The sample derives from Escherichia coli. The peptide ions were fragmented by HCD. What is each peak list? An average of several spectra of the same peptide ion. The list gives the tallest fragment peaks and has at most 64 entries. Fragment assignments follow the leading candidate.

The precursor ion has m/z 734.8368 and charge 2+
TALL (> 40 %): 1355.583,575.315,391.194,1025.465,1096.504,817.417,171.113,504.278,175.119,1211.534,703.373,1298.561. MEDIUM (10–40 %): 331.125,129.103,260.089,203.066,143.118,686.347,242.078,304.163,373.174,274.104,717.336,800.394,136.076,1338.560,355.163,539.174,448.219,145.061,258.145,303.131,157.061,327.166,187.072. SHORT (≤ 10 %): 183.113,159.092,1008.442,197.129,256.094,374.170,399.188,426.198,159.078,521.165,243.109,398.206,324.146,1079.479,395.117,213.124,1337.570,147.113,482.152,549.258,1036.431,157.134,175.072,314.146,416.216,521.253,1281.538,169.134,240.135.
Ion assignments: 136.076 -> Y immonium, 143.118 -> a2, 145.061 -> internal-GS, 159.078 -> internal-DA-CO, 171.113 -> b2, 175.072 -> internal-SD-CO, 175.119 -> y1, 187.072 -> internal-DA, 203.066 -> internal-SD, 240.135 -> b3-H2O, 242.078 -> internal-GSD-H2O, 243.109 -> internal-NQ, 256.094 -> internal-SDA-H2O, 258.145 -> b3, 260.089 -> internal-GSD, 274.104 -> internal-SDA, 304.163 -> y2, 314.146 -> internal-NQA, 331.125 -> internal-GSDA, 355.163 -> b4-H2O, 373.174 -> b4, 374.170 -> y3-NH3, 391.194 -> y3, 395.117 -> internal-DAY(no2), 426.198 -> b5-H2O, 482.152 -> internal-SDAY(no2), 504.278 -> y4, 575.315 -> y5, 686.347 -> y6-NH3, 703.373 -> y6, 800.394 -> y7-NH3, 817.417 -> y7, 1008.442 -> y8-NH3, 1025.465 -> y8, 1079.479 -> y9-NH3, 1096.504 -> y9, 1211.534 -> y10, 1281.538 -> y11-NH3, 1298.561 -> y11, 1337.570 -> y12-H2O, 1338.560 -> y12-NH3, 1355.583 -> y12
Candidate: IGSDAY(no2)NQALSER [0.99]
Modifications: nitration on Y6
Calculated mass: 1467.6590 Da
Cleavages seen: 12 of 12
Residues whose order the peaks leave open: none